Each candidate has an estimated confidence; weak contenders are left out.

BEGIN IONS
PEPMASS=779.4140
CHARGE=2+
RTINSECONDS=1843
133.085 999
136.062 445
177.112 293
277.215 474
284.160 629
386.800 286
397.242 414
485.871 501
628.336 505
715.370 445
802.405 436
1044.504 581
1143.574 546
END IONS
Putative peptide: LSTIVNQSSPTPASR
Confidence: 90%
Competing matches: none
PTMs: none; Molecular formula: C65H112N20O24; Theoretical neutral mass: 1556.8158 Da; Share of listed intensity explained: 54%; Bond coverage: 5 of 14; Protein: Serine/threonine-protein kinase GIN4 (GIN4, Q12263); Position in protein: 452-466; Observed mass: 1556.813 Da
Peak labels: b3-H2O = 284.16, b4-H2O = 397.24, y6 = 628.34, y7 = 715.37, y8 = 802.41, y10 = 1044.50, y11 = 1143.57

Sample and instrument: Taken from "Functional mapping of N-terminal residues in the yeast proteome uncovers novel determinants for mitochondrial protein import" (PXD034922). This one is from Saccharomyces cerevisiae. Proteins were subjected to digestion with trypsin. Tandem mass spectra were obtained on Q Exactive by means of HCD fragmentation.